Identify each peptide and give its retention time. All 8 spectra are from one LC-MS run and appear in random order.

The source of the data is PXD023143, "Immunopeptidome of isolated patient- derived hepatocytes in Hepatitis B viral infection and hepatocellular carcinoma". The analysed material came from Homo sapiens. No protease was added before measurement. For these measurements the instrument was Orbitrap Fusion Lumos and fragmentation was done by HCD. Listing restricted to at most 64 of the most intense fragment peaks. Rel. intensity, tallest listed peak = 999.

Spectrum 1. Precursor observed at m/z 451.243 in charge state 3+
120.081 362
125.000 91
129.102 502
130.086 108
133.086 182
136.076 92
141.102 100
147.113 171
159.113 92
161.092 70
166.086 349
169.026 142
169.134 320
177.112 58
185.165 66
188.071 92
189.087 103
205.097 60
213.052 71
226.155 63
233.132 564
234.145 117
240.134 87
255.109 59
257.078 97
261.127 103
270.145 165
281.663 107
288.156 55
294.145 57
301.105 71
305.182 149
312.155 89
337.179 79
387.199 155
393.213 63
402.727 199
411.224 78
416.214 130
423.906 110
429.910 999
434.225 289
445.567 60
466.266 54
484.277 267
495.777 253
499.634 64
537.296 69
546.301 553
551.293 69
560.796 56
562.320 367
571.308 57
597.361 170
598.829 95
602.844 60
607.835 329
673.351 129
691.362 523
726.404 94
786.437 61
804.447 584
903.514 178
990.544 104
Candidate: M(ox)ITSVLEKEASK
Confidence in the match: 0.99
Other contenders: none close
Explained peaks: 147.113 y1+ | 234.145 y2+ | 305.182 y3+ | 434.225 y4+ | 562.320 y5+ | 281.663 y5++ | 691.362 y6+ | 804.447 y7+ | 402.727 y7++ | 903.514 y8+ | 990.544 y9+ | 495.777 y9++ | 546.301 y10++ | 602.844 y11++ | 261.127 b2+ | 129.102 y1-H2O+ | 130.086 y1-NH3+ | 288.156 y3-NH3+ | 416.214 y4-H2O+ | 673.351 y6-H2O+ | 337.179 y6-H2O++ | 786.437 y7-H2O+ | 537.296 y10-H2O++ | 484.277 b5-CH4SO+ | 597.361 b6-CH4SO+ | 726.404 b7-CH4SO+ | 233.132 a2+ | 429.910 parent-CH4SO+++ | 445.567 parent-NH3+++ | 161.092 int. TS-CO | 189.087 int. TS
tR = 46.7 min

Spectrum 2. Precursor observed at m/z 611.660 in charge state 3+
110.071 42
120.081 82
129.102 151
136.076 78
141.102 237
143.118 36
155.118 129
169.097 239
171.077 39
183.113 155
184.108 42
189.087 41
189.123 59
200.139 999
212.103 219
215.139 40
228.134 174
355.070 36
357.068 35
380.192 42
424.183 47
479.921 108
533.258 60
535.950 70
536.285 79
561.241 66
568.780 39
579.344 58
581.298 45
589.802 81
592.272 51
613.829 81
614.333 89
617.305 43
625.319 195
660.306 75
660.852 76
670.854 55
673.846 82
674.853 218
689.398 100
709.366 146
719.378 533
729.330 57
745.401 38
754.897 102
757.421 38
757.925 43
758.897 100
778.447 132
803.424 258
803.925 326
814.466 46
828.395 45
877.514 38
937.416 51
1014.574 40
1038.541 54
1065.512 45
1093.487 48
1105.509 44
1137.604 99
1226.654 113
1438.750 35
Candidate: NLPAPNPDHVGGYKLAVA
Confidence in the match: 0.99
Other contenders: none close
Explained peaks: 189.123 y2+ | 778.447 y8+ | 877.514 y9+ | 1014.574 y10+ | 1226.654 y12+ | 613.829 y12++ | 670.854 y13++ | 719.378 y14++ | 754.897 y15++ | 803.424 y16++ | 535.950 y16+++ | 228.134 b2+ | 200.139 a2+ | 380.192 int. PAPN | 424.183 int. PNPD | 561.241 int. PNPDH | 592.272 int. PAPNPD | 660.306 int. PNPDHV | 110.071 imm H | 136.076 imm Y | 536.285 y16+++ isotope | 614.333 y12++ isotope | 803.925 y16++ isotope
tR = 62.7 min

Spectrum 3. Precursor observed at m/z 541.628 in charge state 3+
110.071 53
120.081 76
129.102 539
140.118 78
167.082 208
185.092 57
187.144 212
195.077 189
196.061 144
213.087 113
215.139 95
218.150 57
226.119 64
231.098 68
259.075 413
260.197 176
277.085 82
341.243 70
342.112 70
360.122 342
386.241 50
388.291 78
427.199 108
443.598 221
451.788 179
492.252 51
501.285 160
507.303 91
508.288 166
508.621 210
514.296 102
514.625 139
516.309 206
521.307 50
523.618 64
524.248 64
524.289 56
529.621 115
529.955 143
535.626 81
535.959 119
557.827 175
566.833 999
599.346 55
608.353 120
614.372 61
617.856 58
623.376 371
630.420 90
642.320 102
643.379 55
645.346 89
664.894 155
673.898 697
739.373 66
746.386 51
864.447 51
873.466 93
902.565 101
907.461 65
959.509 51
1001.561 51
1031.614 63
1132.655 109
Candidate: EM(ox)TLTEGSKLEKKL
Confidence in the match: 0.99
Other contenders: none close
Explained peaks: 260.197 y2+ | 388.291 y3+ | 630.420 y5+ | 902.565 y8+ | 451.788 y8++ | 1031.614 y9+ | 516.309 y9++ | 1132.655 y10+ | 566.833 y10++ | 623.376 y11++ | 673.898 y12++ | 277.085 b2+ | 746.386 b13++ | 507.303 y9-H2O++ | 557.827 y10-H2O++ | 614.372 y11-H2O++ | 664.894 y12-H2O++ | 213.087 b2-CH4SO+ | 259.075 b2-H2O+ | 360.122 b3-H2O+ | 535.626 parent-H2O+++ | 187.144 int. TL-CO | 215.139 int. TL | 231.098 int. TE | 386.241 int. EKK | 535.959 parent-H2O+++ isotope
tR = 44.8 min

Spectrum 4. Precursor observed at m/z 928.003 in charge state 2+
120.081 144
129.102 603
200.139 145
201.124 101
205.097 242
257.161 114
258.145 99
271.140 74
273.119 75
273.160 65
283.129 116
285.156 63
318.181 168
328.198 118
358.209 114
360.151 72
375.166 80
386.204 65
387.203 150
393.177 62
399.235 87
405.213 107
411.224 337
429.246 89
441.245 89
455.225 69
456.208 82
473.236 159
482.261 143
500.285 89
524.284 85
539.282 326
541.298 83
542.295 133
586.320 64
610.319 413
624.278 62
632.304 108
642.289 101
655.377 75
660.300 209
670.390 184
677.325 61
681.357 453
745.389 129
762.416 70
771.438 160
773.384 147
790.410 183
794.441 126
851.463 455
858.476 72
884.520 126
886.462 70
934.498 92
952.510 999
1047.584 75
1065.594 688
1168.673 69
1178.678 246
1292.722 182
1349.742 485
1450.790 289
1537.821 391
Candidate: FGISTGNLITGLAAGAKTY
Confidence in the match: 0.99
Other contenders: none close
Explained peaks: 283.129 y2+ | 411.224 y3+ | 482.261 y4+ | 539.282 y5+ | 610.319 y6+ | 681.357 y7+ | 794.441 y8+ | 851.463 y9+ | 952.510 y10+ | 1065.594 y11+ | 1178.678 y12+ | 1292.722 y13+ | 1349.742 y14+ | 1450.790 y15+ | 1537.821 y16+ | 205.097 b2+ | 318.181 b3+ | 405.213 b4+ | 677.325 b7+ | 790.410 b8+ | 934.498 y10-H2O+ | 1047.584 y11-H2O+ | 387.203 b4-H2O+ | 660.300 b7-NH3+ | 773.384 b8-NH3+ | 886.462 b9-NH3+ | 762.416 a8+ | 200.139 int. AK | 201.124 int. IS | 257.161 int. GAK | 258.145 int. GIS | 271.140 int. AAGA | 273.119 int. TGN | 285.156 int. GNL | 328.198 int. AGAK | 358.209 int. GAKT | 360.151 int. STGN | 386.204 int. TGNL | 120.081 imm F
tR = 89.2 min

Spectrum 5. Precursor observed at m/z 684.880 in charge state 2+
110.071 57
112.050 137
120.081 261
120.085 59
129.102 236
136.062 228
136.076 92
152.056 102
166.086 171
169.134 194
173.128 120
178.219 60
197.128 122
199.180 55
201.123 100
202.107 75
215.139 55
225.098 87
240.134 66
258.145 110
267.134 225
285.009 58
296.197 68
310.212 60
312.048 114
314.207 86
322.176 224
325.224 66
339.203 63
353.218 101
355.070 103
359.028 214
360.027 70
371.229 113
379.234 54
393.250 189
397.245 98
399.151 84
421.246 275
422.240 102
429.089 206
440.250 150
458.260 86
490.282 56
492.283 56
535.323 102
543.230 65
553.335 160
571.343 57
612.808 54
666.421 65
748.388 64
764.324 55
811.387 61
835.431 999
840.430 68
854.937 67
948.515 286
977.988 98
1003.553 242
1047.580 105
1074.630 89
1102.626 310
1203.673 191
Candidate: (pyro)-QLPVLPRSEVTF
Confidence in the match: 0.99
Other contenders: none close
Explained peaks: 166.086 y1+ | 267.134 y2+ | 835.431 y7+ | 948.515 y8+ | 1047.580 y9+ | 322.176 b3+ | 421.246 b4+ | 1003.553 b9+ | 1102.626 b10+ | 1203.673 b11+ | 197.128 a2+ | 393.250 a4+ | 1074.630 a10+ | 173.128 int. VT-CO | 201.123 int. VT | 310.212 int. LPV | 120.081 imm F
tR = 96.7 min

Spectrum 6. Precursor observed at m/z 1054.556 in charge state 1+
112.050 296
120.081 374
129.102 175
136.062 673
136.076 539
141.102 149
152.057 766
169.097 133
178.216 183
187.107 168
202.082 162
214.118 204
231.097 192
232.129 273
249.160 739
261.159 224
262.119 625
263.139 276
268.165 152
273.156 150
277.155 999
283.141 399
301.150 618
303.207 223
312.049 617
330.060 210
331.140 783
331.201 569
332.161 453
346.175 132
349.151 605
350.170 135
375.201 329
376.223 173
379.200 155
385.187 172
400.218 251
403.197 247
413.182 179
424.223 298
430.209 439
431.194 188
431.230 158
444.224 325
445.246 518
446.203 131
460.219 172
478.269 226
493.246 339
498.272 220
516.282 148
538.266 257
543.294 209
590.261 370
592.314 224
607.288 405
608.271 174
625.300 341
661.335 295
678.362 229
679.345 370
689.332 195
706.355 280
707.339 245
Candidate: YLFNSVVNV
Confidence in the match: 0.99
Other contenders: none close
Explained peaks: 232.129 y2+ | 331.201 y3+ | 277.155 b2+ | 424.223 b3+ | 538.266 b4+ | 625.300 b5+ | 214.118 y2-H2O+ | 607.288 b5-H2O+ | 608.271 b5-NH3+ | 706.355 b6-H2O+ | 707.339 b6-NH3+ | 249.160 a2+ | 283.141 int. NSV-H2O | 301.150 int. NSV | 331.140 int. FNS-H2O | 349.151 int. FNS | 375.201 int. LFN | 400.218 int. NSVV | 120.081 imm F | 136.076 imm Y
tR = 88.8 min

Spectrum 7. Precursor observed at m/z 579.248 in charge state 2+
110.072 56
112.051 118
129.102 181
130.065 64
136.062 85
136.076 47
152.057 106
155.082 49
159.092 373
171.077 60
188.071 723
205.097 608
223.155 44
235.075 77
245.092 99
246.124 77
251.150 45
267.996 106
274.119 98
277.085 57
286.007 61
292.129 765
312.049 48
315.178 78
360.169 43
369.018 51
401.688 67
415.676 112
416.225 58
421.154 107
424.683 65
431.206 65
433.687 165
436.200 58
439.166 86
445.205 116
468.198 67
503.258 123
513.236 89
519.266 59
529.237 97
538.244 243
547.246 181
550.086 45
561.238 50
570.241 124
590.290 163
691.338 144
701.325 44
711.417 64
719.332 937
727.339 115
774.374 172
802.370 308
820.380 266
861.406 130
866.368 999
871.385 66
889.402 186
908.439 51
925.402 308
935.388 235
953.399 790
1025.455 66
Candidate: ASRTSSEM(ox)SW
Confidence in the match: 0.99
Other contenders: none close
Explained peaks: 205.097 y1+ | 292.129 y2+ | 439.166 y3+ | 315.178 b3+ | 416.225 b4+ | 503.258 b5+ | 590.290 b6+ | 719.332 b7+ | 360.169 b7++ | 866.368 b8+ | 433.687 b8++ | 953.399 b9+ | 274.119 y2-H2O+ | 421.154 y3-H2O+ | 701.325 b7-H2O+ | 802.370 b8-CH4SO+ | 424.683 b8-H2O++ | 889.402 b9-CH4SO+ | 935.388 b9-H2O+ | 468.198 b9-H2O++ | 691.338 a7+ | 925.402 a9+ | 547.246 parent-CH4SO++ | 570.241 parent-H2O++ | 235.075 int. M(ox)S | 277.085 int. EM(ox) | 159.092 imm W
tR = 37.9 min

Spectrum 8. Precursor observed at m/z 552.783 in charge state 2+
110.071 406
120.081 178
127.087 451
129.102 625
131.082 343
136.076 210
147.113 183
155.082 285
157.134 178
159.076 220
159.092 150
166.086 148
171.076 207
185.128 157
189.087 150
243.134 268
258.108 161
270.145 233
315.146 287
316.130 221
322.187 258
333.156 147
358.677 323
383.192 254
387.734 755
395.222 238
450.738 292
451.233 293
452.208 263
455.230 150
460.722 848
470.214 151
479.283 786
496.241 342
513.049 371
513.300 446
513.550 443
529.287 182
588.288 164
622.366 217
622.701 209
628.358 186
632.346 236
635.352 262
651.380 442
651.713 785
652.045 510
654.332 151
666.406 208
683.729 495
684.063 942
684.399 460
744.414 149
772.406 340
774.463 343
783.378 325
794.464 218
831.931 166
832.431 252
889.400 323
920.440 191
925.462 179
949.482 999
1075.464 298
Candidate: IAHELAHQW
Confidence in the match: 0.99
Other contenders: none close
Explained peaks: 333.156 y2+ | 470.214 y3+ | 654.332 y5+ | 783.378 y6+ | 920.440 y7+ | 460.722 y7++ | 496.241 y8++ | 185.128 b2+ | 322.187 b3+ | 451.233 b4+ | 635.352 b6+ | 772.406 b7+ | 450.738 b8++ | 315.146 y2-H2O+ | 316.130 y2-NH3+ | 452.208 y7-NH3++ | 157.134 a2+ | 744.414 a7+ | 110.071 imm H | 159.092 imm W
tR = 46.3 min